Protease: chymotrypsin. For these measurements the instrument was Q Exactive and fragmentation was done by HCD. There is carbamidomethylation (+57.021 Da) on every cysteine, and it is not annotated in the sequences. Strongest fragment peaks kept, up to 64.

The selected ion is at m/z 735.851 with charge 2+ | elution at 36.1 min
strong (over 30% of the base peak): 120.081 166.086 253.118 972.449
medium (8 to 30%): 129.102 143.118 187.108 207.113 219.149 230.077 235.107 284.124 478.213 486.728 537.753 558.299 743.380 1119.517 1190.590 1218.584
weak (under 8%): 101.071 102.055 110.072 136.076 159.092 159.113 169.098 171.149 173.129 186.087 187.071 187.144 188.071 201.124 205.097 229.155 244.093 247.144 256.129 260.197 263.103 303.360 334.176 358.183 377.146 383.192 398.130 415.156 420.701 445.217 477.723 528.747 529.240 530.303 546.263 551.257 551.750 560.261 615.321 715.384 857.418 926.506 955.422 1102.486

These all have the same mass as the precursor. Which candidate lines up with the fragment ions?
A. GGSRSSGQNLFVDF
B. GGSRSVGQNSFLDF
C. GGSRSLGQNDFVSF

GGSRSLGQNDFVSF, option C. Matching the b and y ions to the spectrum gives 5 for A, 4 for B and 13 for C.

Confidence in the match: 99%
Annotated peaks:
  120.081 immonium F
  253.118 y2+
  972.449 b10+
  166.086 y1+
  1119.517 b11+
  486.728 b10++
  1190.590 a12+
  558.299 b6+
  1218.584 b12+
  187.108 VS internal
  743.380 b8+
  235.107 y2-H2O+
  219.149 FV-CO internal
  230.077 ND internal
  478.213 b10-NH3++
  263.103 DF internal
  615.321 b7+
  415.156 GQND internal
  101.071 immonium Q
  377.146 NDF internal
  445.217 b5+
  159.113 VS-CO internal
  173.129 SL-CO internal
  857.418 b9+
  186.087 GQ internal
  551.750 b11-NH3++
  358.183 b4+
  334.176 y3-H2O+
  477.723 b10-H2O++
  201.124 SL internal
  955.422 b10-NH3+
  530.303 a6+
  247.144 FV internal
  560.261 b11++
  715.384 a8+
  551.257 b11-H2O++
  1102.486 b11-NH3+
  420.701 b9-NH3++
  169.098 VS-H2O internal